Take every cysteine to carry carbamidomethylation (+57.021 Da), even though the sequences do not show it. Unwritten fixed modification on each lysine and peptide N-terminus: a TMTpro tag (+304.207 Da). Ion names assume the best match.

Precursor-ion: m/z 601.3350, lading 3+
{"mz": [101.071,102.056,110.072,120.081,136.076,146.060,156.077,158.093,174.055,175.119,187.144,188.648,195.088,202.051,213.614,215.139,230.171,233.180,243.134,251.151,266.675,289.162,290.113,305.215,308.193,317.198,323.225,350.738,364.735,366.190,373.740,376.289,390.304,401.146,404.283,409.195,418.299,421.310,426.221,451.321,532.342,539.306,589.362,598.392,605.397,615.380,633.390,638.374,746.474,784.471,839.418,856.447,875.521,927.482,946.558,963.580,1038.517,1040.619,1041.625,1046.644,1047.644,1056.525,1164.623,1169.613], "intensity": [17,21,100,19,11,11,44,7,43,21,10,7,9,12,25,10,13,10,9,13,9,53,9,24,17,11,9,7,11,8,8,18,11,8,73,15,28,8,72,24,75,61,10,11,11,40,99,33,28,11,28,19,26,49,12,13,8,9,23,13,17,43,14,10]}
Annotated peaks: 101.07 imm. Q | 102.06 imm. E | 110.07 imm. H | 158.09 y1-NH3+ | 175.12 y1+ | 187.14 internal TL-CO | 195.09 internal HG | 213.61 y4++ | 215.14 internal TL | 243.13 internal LE | 251.15 internal IH | 289.16 y3+ | 290.11 internal AW(diox) | 305.22 intact tag | 376.29 a1+ | 404.28 b1+ | 409.20 y4-NH3+ | 426.22 y4+ | 532.34 b2+ | 539.31 y5+ | 605.40 a3+ | 615.38 b3-H2O+ | 633.39 b3+ | 638.37 y6+ | 746.47 b4+ | 839.42 y7-NH3+ | 856.45 y7+ | 875.52 b5+ | 927.48 y8+ | 946.56 b6+ | 1038.52 y9-H2O+ | 1056.53 y9+ | 1164.62 b7+ | 1169.61 y10+
Peptide matches:
1. VQTLEAW(diox)VIHGGR	90%
Modified residues: dioxidation on W7 | Precursor mass error: +1.4 ppm | Cleavages seen: 11 of 12 | Organism: Homo sapiens | Measured neutral mass: 1800.983 Da | Order taken from the database: none

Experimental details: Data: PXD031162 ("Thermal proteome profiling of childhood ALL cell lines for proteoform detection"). The sample derives from Homo sapiens. Sample details: material: cells; health: childhood B cell precursor acute lymphoblastic leukemia; extract: soluble protein after heat treatment; fraction: 55. The proteins were cleaved with trypsin. Acquired on Q Exactive HF with HCD.